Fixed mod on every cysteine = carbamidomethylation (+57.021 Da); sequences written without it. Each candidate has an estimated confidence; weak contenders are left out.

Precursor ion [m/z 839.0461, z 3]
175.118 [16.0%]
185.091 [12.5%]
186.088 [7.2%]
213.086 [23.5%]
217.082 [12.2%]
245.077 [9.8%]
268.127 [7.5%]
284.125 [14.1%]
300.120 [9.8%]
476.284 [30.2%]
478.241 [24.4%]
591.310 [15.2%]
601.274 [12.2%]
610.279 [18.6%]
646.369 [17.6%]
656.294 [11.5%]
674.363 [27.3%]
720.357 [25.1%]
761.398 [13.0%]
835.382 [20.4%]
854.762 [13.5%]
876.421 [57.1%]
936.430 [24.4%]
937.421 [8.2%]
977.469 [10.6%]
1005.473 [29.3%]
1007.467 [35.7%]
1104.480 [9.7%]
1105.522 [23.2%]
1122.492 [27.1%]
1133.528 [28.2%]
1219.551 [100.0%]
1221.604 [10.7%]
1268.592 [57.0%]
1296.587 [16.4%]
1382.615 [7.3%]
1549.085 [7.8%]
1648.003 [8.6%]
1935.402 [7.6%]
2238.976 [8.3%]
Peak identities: y1 at 175.118, internal PD-CO at 185.091, internal PD at 213.086, internal TD at 217.082, internal DE at 245.077, internal PDA at 284.125, y4 at 476.284, b4 at 478.241, y5 at 591.310, y11-H2O++ at 601.274, y11++ at 610.279, a6 at 646.369, internal PVSDEQ at 656.294, b6 at 674.363, y6 at 720.357, b7 at 761.398, y7 at 835.382, b8 at 876.421, y8 at 936.430, a9 at 977.469, b9 at 1005.473, y9 at 1007.467, y10-H2O at 1104.480, y10 at 1122.492, b10 at 1133.528, y11 at 1219.551, a11 at 1268.592, b11 at 1296.587, y12 at 1382.615
Proposed peptides:
  SRSFPVSDEQYPDATDEDLTSR | 99%
Modified residues: none; Molecular formula: C105H159N29O43; Calculated monoisotopic mass: 2514.1147 Da; Error: +0.7 ppm; Explained intensity: 86%; Bonds covered: 15 of 21; Protein match: Osteopontin (Spp1, P08721); Protein positions: 156-177

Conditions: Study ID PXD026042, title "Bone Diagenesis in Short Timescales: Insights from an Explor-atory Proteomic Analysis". Species of origin: Rattus rattus. Experimental condition: material: limb bone; extract: acid-insoluble guanidine hydrochloride extract. Peptides were generated by digestion with trypsin. Which instrument? Q Exactive HF.